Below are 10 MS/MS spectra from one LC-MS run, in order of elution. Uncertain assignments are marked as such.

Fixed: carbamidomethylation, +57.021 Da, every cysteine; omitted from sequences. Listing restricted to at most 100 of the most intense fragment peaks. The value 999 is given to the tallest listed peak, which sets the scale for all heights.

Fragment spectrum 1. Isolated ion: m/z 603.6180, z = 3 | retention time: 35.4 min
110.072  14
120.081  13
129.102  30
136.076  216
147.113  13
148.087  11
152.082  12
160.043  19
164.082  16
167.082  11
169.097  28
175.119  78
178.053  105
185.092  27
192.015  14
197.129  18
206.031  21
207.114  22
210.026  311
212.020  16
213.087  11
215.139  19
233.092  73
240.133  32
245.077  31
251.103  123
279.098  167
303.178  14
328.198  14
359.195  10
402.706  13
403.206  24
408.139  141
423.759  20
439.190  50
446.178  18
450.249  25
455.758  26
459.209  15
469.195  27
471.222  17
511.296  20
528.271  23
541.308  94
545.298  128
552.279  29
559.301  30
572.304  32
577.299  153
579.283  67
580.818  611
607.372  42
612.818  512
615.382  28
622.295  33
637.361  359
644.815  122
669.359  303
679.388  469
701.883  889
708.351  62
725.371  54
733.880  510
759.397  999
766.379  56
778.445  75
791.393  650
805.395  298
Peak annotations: y1 175.119; y8^2+ 552.279; y10^2+ 644.815; b2 279.098; b3 408.139; y5-64 607.372; y10-64^2+ 612.818; a2 251.103; immonium H 110.072; immonium Y 136.076
Best candidate: YDEIANEM[Oxidation]RHM[Oxidation]LVR
Assignment confidence: 90%

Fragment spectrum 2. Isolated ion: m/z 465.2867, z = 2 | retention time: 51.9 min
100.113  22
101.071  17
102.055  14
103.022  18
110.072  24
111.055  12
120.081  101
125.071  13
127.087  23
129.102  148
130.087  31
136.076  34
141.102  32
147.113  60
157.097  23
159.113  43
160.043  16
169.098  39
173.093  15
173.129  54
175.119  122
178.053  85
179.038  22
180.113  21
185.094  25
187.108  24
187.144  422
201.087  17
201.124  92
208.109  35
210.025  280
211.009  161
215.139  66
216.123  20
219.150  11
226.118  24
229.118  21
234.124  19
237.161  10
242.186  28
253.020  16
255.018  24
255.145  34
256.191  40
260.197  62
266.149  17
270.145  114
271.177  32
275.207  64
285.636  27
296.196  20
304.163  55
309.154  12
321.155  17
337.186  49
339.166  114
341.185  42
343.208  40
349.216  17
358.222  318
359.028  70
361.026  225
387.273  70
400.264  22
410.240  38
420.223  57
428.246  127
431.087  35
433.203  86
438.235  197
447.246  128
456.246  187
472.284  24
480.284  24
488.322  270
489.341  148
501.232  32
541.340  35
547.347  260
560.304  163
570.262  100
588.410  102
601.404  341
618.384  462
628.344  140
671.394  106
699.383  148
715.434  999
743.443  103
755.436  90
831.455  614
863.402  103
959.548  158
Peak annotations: y1 147.113; y2 260.197; y5 547.347; y6 618.384; y7 715.434; y7^2+ 358.222; b2 215.139; y1-18 129.102; y1-17 130.087; y2-18 242.186; y7-18^2+ 349.216; a2 187.144; internal PAT 270.145; internal PATSV 456.246
Best candidate: TLPATSVLK
Assignment confidence: 99%

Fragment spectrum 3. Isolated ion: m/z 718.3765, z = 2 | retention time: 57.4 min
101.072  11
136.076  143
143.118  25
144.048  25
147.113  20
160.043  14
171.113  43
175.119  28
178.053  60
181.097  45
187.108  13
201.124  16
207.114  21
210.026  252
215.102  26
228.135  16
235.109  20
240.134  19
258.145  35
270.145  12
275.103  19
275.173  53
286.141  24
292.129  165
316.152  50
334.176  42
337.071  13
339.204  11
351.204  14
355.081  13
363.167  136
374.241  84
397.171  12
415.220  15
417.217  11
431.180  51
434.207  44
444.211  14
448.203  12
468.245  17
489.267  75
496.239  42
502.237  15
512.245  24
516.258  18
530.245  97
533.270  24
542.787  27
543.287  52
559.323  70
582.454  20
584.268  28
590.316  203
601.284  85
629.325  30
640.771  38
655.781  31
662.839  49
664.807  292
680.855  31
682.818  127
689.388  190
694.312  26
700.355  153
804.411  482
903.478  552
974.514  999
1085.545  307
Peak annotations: y1 147.113; y2 275.173; y3 374.241; y4 489.267; y5 590.316; y6 689.388; y7 804.411; y8 903.478; y9 974.514; b2 171.113; b3 334.176; b5 533.270; y2-17 258.145; y10-17 1085.545; y10-18^2+ 542.787; a2 143.118; internal VD-28 187.108; internal VT 201.124; internal AY-28 207.114; internal VD 215.102; internal VQ 228.135; internal AY 235.109; internal AVD 286.141; internal YQ 292.129; internal DVT 316.152; internal AYQ 363.167; internal VDVT 415.220; internal DVTD 431.180; internal AYQA 434.207; internal TDVQ 444.211; immonium Q 101.072; immonium Y 136.076
Best candidate: VAYQAVDVTDVQK
Assignment confidence: 99%

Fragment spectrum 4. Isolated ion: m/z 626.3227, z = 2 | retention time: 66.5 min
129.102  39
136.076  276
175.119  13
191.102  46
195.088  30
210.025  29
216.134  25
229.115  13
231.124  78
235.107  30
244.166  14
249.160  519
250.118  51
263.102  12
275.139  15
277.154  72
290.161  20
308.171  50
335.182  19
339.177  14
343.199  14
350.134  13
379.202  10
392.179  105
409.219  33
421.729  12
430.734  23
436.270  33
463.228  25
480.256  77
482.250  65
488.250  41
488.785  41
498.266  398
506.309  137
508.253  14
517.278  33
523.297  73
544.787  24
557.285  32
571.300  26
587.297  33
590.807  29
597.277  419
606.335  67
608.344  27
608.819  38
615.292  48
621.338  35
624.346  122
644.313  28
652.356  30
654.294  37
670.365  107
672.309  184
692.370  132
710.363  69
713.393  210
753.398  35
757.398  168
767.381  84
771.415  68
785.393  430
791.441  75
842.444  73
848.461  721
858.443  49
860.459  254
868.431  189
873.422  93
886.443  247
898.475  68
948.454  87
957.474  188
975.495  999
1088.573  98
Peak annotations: y2 191.102; y5 498.266; y7 713.393; y8 860.459; y8^2+ 430.734; y9 975.495; y9^2+ 488.250; y10 1088.573; y10^2+ 544.787; b2 277.154; b3 392.179; b8 948.454; y4-18 343.199; y5-18 480.256; y8-18 842.444; y8-18^2+ 421.729; y9-18 957.474; b7-18 873.422; a2 249.160; internal HG 195.088; internal SK 216.134; internal FS 235.107; internal DF 263.102; internal HGL 308.171; internal DFS 350.134; internal HGLT 409.219; immonium Y 136.076
Best candidate: YIDFSKHGLTA
Assignment confidence: 99%

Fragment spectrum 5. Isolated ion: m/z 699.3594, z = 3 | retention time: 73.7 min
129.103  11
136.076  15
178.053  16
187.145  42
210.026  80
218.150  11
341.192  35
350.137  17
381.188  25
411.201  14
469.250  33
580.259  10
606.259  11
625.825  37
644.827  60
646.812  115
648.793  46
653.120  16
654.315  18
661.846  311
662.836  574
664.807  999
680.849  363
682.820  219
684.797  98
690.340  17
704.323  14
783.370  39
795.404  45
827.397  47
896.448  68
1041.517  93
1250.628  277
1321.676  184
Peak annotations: y5 654.315; y6 783.370; y7 896.448; y10 1250.628; y10^2+ 625.825; y11 1321.676; immonium Y 136.076
Best candidate: LAQGEYIAPEKIENTYTR
Assignment confidence: 90%

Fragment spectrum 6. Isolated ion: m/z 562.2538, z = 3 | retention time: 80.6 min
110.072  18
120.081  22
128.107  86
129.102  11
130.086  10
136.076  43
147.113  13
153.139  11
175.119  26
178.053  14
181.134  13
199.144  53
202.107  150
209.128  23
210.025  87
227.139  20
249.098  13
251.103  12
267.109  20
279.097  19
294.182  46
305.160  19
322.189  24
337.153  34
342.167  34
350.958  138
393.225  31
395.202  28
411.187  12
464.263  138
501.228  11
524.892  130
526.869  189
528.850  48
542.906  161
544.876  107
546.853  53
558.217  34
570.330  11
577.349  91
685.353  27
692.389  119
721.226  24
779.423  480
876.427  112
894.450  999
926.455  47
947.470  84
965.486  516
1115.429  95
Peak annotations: y1 147.113; y2 294.182; y4 570.330; y5 685.353; b2 267.109; b3 395.202; b9 1115.429; b9^2+ 558.217; y1-18 129.102; y1-17 130.086; b2-18 249.098; immonium H 110.072; immonium F 120.081; immonium Y 136.076
Best candidate: [Acetyl]-SHKPDDDYDYLFK
Assignment confidence: 90%

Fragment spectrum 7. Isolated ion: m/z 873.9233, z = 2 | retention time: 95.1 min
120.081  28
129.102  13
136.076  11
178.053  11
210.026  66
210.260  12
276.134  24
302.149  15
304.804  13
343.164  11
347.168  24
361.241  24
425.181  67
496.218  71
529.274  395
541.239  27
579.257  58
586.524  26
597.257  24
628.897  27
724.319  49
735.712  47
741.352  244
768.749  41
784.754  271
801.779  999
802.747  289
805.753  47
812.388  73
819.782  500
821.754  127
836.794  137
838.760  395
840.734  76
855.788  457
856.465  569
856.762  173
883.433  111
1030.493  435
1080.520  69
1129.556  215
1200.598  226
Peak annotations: y5 529.274; y7 741.352; y8 812.388; y9 883.433; y10 1030.493; y11 1129.556; y12 1200.598; y7-17 724.319; internal AFQ 347.168; immonium F 120.081
Best candidate: EAFQAAVFAAPDGPEAR
Assignment confidence: 90%

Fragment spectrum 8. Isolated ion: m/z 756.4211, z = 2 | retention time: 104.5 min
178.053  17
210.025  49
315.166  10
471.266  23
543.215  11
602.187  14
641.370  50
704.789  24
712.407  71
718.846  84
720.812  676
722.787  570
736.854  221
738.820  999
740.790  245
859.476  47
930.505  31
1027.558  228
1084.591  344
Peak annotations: y5 471.266; y7 641.370; y8 712.407; y9 859.476; y10 930.505; y11 1027.558; y12 1084.591; b4 315.166
Best candidate: ISGGLGPAFAGLGPAAR
Assignment confidence: 99%

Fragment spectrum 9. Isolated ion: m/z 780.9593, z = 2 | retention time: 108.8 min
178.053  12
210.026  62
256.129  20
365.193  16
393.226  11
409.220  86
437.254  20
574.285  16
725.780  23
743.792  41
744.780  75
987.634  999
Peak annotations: y8 987.634; b6 574.285; b3-18 256.129
Best candidate: SSVSNVPILKYVVR
Assignment confidence: 60%

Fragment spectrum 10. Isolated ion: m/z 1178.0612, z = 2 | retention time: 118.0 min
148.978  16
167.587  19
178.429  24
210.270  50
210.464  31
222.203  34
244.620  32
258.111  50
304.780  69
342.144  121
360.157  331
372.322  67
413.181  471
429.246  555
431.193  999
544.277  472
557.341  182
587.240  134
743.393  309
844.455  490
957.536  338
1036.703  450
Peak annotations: y4 429.246; y5 557.341; y8 844.455; y9 957.536; b3 360.157; b4 431.193; b5 544.277; b3-18 342.144; b4-18 413.181
Best candidate: [Gln->pyro-Glu]-QFTALQEETGM[Oxidation]YITGEKPANK
Assignment confidence: 90%

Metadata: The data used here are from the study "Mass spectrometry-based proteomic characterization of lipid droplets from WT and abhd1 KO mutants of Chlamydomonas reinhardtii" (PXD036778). organism=Chlamydomonas reinhardtii. Lipid droplets were isolated from nitrogen-starved Chlamydomonas reinhardtii wild type and two abhd1 insertional knockout mutants. Label-free proteomics compares the LD protein composition between the mutants and wild type, with three replicates each. The sample: material: isolated lipid droplets; treatment: nitrogen starvation; genotype: abhd1-1 knockout. Protease: trypsin. The experiment used Q Exactive HF as its mass spectrometer.